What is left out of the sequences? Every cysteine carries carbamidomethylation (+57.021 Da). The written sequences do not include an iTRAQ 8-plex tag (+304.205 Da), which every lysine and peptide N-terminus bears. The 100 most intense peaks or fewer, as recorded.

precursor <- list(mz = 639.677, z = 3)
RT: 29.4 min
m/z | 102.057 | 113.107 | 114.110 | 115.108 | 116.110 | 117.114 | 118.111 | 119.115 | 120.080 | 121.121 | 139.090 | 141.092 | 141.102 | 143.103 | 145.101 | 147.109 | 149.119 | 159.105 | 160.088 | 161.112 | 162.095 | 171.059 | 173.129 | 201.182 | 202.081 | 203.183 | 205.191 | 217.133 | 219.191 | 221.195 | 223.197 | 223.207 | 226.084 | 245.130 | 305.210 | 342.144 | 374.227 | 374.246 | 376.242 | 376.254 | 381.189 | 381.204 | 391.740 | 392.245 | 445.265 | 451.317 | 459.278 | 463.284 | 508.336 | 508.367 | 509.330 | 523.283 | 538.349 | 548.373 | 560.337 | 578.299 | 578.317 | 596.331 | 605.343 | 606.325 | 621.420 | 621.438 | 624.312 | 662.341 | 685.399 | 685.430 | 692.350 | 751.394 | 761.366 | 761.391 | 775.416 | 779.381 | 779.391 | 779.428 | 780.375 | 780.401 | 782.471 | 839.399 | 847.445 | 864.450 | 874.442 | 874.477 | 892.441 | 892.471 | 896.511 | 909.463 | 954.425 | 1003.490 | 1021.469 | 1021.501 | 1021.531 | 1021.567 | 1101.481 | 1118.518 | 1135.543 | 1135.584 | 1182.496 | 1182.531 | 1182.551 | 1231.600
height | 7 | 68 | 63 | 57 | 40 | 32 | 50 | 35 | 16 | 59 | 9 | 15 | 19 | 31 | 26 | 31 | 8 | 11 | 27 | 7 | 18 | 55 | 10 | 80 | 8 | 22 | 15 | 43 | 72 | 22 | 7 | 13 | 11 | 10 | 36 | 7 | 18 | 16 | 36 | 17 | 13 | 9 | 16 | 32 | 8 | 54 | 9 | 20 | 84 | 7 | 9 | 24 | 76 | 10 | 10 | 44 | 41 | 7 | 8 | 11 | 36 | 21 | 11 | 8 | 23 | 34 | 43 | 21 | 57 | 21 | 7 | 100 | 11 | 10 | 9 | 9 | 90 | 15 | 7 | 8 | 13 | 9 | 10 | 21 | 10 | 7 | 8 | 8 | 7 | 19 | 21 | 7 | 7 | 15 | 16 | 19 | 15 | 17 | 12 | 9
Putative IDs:
1) SADNSLENPFSK (confidence 0.99)
Mods: only the fixed ones
Theoretical neutral mass: 1916.0101 Da
Matched intensity: 46%
Protein: Disabled homolog 2 (Dab2, P98078)
Protein positions: 727-738
Species: Mus musculus
Fragment ions: reporter ion at 113.107, reporter ion at 114.110, reporter ion at 115.108, reporter ion at 116.110, reporter ion at 117.114, reporter ion at 118.111, reporter ion at 119.115, reporter ion at 121.121, tag ion at 305.210, y4(2+) at 391.740, b1 at 392.245, b2-18 at 445.265, y1 at 451.317, b2 at 463.284, y2 at 538.349, b3 at 578.317, y3 at 685.430, b4 at 692.350, b5-18 at 761.366, b5 at 779.381, y4 at 782.471, b6-18 at 874.442, b6 at 892.471, y5 at 896.511, b7-18 at 1003.490, b7 at 1021.501, b8-17 at 1118.518, b8 at 1135.543

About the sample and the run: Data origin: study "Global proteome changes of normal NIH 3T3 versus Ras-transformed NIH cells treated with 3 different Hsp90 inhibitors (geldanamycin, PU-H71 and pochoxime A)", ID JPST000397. The sample was prepared from Mus musculus. Sample details: material: cultured fibroblast cells; time: 24 h treatment; medium: DMEM with 10% fetal bovine serum; mixed in run: normal NIH-3T3 and Ras-transformed NIH-3T3 cells treated with vehicle (DMSO), geldanamycin, PU-H71 or pochoxime A. The protease used was trypsin. Analysis was carried out on TripleTOF 5600.